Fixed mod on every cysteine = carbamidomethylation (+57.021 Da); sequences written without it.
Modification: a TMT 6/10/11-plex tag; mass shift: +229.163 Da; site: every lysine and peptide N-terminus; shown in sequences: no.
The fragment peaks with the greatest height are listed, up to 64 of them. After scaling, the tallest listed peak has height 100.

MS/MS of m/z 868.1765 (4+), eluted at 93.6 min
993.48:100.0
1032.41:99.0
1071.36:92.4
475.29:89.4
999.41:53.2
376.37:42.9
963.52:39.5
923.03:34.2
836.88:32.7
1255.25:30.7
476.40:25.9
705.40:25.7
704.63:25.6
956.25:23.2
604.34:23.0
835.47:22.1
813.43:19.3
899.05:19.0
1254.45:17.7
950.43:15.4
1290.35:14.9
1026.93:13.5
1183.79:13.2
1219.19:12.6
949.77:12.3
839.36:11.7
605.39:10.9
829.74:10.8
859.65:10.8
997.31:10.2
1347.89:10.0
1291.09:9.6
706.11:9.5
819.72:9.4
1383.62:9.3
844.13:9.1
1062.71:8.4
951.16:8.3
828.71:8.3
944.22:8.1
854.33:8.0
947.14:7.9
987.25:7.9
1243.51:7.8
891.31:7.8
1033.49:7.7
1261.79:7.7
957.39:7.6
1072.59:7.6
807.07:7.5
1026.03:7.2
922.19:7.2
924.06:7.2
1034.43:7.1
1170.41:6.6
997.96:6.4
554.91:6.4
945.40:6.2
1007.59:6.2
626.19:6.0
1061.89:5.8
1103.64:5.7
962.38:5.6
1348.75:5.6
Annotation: y1 (376.37) | y2 (475.29) | y3 (604.34) | y4 (705.40) | y6 (891.31) | y7 (962.38) | y13 2+ (813.43) | b9 (1103.64) | b14 2+ (923.03) | b16 2+ (1071.36) | b18 2+ (1183.79) | b19 2+ (1219.19) | b20 2+ (1254.45) | b21 2+ (1290.35) | b22 2+ (1347.89) | b23 2+ (1383.62) | y15-H3PO4 2+ (1007.59) | b11-H2O (1243.51) | b19-H3PO4 2+ (1170.41) | parent-H3PO4 4+ (844.13) | y2 isotope (476.40) | y3 isotope (605.39)
Best candidate: AEGAGTEEEGTPKES(ph)EPQAAADATEVK, probability 80%; AEGAGTEEEGT(ph)PKESEPQAAADATEVK, probability 10%; AEGAGT(ph)EEEGTPKESEPQAAADATEVK, probability 5%
From protein: Brain acid soluble protein 1 (Basp1, Q91XV3)
Protein's organism: Mus musculus

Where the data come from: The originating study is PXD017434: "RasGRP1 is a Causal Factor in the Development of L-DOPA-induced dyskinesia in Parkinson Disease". Species of origin: Mus musculus. The sample: material: striatum; treatment: L-DOPA; extract: phosphopeptide enrichment (Fe-NTA). The digestion used trypsin. Acquired on Orbitrap Fusion with CID. Fragment m/z values are accurate only to about 0.5.